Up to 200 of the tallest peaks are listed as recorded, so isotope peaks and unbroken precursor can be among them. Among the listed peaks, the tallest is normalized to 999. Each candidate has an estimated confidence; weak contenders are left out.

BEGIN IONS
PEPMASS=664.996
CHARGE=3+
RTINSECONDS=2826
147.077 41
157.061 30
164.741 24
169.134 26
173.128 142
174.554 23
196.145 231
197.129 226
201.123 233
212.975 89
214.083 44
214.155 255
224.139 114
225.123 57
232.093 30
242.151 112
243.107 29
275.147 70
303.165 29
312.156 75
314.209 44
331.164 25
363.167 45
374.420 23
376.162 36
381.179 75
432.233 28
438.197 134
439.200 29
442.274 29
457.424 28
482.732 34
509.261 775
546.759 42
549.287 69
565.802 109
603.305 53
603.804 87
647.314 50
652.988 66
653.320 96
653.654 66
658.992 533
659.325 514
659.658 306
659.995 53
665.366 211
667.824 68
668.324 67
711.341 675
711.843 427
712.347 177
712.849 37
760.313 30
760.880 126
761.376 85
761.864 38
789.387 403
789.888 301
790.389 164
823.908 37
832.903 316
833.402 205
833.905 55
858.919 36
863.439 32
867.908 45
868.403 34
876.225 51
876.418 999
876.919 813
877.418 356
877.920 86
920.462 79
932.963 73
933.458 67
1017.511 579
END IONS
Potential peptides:
* QLSSGVSEIQQTADRW[Dioxidation]R, probability 0.85
Bond coverage: 11 of 16
Marked peaks:
876.418: y15^2
876.919: y15^2 iso1
711.341: y11^2
658.992: precursor-18^3
659.325: precursor-18^3 iso1
711.843: y11^2 iso1
789.387: y13^2
877.418: y15^2 iso2
832.903: y14^2
659.658: precursor-18^3 iso2
789.888: y13^2 iso1
214.155: a2
201.123: LS internal
833.402: y14^2 iso1
712.347: y11^2 iso2
790.389: y13^2 iso2
173.128: LS-28 internal
760.880: y12^2
224.139: b2-18
242.151: b2
877.920: y15^2 iso3
761.376: y12^2 iso1
312.156: b3-17
932.963: y16^2
275.147: y3^2
549.287: y3
667.824: y10^2
668.324: y10^2 iso1
933.458: y16^2 iso1
225.123: b2-17
833.905: y14^2 iso2
659.995: precursor-18^3 iso3
603.305: y9^2
867.908: y15-17^2
214.083: SSG-18 internal
546.759: y8^2
823.908: y14-18^2
712.849: y11^2 iso3
376.162: y2-17
868.403: y15-17^2 iso1
482.732: y7^2
232.093: SSG internal
331.164: SSGV internal

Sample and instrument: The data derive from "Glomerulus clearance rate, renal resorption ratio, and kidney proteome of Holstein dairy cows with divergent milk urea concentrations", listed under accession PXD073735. Source species: Bos taurus. The sample: strain: German Holstein; material: kidney cortex and medulla; medium: total mixed ration, 15% crude protein. Peptides were produced with trypsin as the protease. MS/MS acquired on Q Exactive HF.